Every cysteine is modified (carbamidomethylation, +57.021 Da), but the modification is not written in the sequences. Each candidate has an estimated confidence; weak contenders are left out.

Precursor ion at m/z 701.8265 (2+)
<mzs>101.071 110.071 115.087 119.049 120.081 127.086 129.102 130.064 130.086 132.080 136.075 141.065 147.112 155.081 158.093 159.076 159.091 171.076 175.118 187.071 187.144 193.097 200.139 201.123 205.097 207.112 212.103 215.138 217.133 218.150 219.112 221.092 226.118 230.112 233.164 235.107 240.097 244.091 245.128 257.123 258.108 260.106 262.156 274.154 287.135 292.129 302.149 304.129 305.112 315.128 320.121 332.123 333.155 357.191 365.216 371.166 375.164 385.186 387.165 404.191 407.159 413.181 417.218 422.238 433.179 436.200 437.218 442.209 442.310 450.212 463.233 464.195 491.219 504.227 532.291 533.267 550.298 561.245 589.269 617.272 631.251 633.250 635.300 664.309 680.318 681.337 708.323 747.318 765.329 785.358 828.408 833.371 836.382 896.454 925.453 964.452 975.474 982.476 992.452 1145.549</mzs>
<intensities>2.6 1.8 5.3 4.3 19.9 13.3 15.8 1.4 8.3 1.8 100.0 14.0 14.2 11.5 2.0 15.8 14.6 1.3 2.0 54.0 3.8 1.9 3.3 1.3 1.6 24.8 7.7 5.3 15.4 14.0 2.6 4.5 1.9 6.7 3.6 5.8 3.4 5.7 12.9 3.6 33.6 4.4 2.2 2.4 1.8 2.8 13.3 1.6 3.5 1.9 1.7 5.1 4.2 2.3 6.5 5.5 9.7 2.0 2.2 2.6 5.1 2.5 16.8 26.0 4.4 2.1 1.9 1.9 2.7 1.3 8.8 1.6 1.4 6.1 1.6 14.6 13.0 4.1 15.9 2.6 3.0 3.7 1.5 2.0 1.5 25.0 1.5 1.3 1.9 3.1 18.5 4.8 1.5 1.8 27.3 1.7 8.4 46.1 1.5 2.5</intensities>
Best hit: ADAYGPFMQGFAK, firm, 99%
Monoisotopic mass: 1401.6387 Da | Precursor mass error: -0.2 ppm | Matched intensity: 74% | Bond coverage: 11 of 12 | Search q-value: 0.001 | Protein match: Phosphate acetyltransferase (HMPREF9195_00377, A0AA87NUD3) | Residues whose order the peaks leave open: A1-D2
Annotation: 101.07 = imm. Q | 120.08 = imm. F | 127.09 = internal-GP-CO | 129.10 = y1-H2O | 130.09 = y1-NH3 | 136.08 = imm. Y | 147.11 = y1 | 155.08 = internal-GP | 159.08 = a2 | 187.07 = b2 | 193.10 = internal-YG-CO | 200.14 = y2-H2O | 201.12 = y2-NH3 | 205.10 = internal-GF | 207.11 = internal-AY-CO | 217.13 = internal-PF-CO | 218.15 = y2 | 219.11 = internal-FA | 221.09 = internal-YG | 230.11 = a3 | 235.11 = internal-AY | 240.10 = b3-H2O | 245.13 = internal-PF | 258.11 = b3 | 260.11 = internal-MQ | 292.13 = internal-AYG | 302.15 = internal-GPF | 333.16 = internal-QGF | 365.22 = y3 | 404.19 = internal-QGFA | 422.24 = y4 | 463.23 = y8^2 | 464.20 = internal-FMQG | 504.23 = internal-PFMQ | 533.27 = y5-NH3 | 550.30 = y5 | 561.25 = internal-PFMQG | 664.31 = y6-NH3 | 681.34 = y6 | 828.41 = y7 | 925.45 = y8 | 982.48 = y9 | 1145.55 = y10

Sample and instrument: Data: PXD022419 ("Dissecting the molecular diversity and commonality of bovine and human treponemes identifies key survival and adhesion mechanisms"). Experimental condition: material: cell pellet. The protein sample was treated with trypsin for digestion. Mass spectrometer: Q Exactive.